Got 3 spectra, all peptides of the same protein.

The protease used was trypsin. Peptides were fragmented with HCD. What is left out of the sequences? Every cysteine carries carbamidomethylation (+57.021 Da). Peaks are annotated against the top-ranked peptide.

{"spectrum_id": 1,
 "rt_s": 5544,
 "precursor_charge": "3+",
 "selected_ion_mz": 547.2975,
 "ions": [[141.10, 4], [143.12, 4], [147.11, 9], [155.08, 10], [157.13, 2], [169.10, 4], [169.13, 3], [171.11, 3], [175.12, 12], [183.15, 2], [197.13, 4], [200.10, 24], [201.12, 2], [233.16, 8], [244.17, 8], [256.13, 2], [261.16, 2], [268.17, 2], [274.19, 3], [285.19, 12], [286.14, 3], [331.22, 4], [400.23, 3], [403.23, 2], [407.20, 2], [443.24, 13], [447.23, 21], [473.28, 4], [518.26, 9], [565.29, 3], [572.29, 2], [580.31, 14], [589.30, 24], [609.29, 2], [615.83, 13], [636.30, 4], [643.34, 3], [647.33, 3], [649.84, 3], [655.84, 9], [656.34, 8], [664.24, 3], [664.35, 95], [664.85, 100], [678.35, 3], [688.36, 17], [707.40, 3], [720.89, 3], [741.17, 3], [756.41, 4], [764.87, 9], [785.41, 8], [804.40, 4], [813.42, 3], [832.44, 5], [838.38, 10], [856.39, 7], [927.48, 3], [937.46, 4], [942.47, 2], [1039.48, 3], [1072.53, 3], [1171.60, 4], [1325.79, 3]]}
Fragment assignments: y1 = 175.12 | y2 = 331.22 | y9^2+ = 580.31 | y10^2+ = 615.83 | y11^2+ = 664.35 | y12^2+ = 720.89 | y13^2+ = 756.41 | b3 = 200.10 | y3-NH3 = 443.24 | y6-NH3 = 813.42 | y7-NH3 = 942.47 | y11-NH3^2+ = 655.84 | int(PAS) = 256.13 | y11^2+ iso1 = 664.85
Sequences that fit:
  AGALPASLEQLEERR 99%

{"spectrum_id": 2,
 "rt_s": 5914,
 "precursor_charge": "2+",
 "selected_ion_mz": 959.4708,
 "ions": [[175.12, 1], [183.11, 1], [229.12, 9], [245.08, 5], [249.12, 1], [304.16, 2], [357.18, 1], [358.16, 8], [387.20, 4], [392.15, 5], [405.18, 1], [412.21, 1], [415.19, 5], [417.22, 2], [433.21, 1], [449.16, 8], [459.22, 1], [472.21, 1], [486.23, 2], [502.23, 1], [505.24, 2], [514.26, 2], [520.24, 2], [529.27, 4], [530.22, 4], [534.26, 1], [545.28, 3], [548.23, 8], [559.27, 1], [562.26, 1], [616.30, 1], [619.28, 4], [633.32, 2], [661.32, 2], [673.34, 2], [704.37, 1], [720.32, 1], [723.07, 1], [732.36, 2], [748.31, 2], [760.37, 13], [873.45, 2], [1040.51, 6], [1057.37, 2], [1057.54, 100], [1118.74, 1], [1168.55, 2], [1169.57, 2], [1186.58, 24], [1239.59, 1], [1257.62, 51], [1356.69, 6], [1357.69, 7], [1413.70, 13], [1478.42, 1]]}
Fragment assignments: y1 = 175.12 | y4 = 417.22 | y5 = 545.28 | y6 = 673.34 | y7 = 760.37 | y8 = 873.45 | y10 = 1057.54 | y10^2+ = 529.27 | y11 = 1186.58 | y12 = 1257.62 | y13 = 1356.69 | y14 = 1413.70 | b2 = 229.12 | b3 = 358.16 | b6 = 661.32 | b7 = 732.36 | y10-NH3 = 1040.51 | int(DE) = 245.08 | int(FGV) = 304.16 | int(GVAE) = 357.18 | int(DEF) = 392.15 | int(EFGV) = 433.21 | int(DEFG) = 449.16 | y13 iso1 = 1357.69
Sequences that fit:
  IDEFGVAEPSISQQGANR 99%

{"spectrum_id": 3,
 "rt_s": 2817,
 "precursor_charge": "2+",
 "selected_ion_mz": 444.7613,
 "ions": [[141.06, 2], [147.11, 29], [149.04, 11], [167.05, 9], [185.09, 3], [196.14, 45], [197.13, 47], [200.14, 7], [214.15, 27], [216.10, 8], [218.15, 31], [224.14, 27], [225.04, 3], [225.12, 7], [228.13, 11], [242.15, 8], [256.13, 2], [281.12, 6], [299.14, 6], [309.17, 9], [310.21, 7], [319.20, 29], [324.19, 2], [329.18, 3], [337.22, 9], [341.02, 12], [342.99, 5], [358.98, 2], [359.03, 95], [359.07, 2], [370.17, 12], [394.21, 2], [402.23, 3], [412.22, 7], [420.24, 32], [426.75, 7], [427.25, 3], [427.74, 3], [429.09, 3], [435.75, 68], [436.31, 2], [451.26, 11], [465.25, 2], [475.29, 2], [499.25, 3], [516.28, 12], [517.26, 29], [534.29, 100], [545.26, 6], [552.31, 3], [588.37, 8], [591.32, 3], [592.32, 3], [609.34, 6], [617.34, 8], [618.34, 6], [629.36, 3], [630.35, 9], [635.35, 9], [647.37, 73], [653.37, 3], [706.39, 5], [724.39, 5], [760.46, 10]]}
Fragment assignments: y1 = 147.11 | y2 = 218.15 | y3 = 319.20 | y4 = 420.24 | y5 = 534.29 | y6 = 647.37 | y6^2+ = 324.19 | y7 = 760.46 | b2 = 242.15 | y2-H2O = 200.14 | y4-H2O = 402.23 | y5-H2O = 516.28 | y5-NH3 = 517.26 | y6-H2O = 629.36 | y6-NH3 = 630.35 | b2-H2O = 224.14 | b2-NH3 = 225.12 | b3-H2O = 337.22 | b4-H2O = 451.26 | b5-H2O = 552.31 | b7-H2O = 724.39 | a2 = 214.15 | precursor-H2O^2+ = 435.75 | int(NT) = 216.10 | int(IN) = 228.13 | int(INT) = 329.18
Sequences that fit:
  QLINTTAK 99%

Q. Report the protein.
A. Protein translocase subunit SecD (secD, A0A150WDA3, Bdellovibrio bacteriovorus).

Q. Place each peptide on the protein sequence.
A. IDEFGVAEPSISQQGANR (161-178), QLINTTAK (194-201), AGALPASLEQLEERR (376-390).

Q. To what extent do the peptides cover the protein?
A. 41 of 564 residues (7%).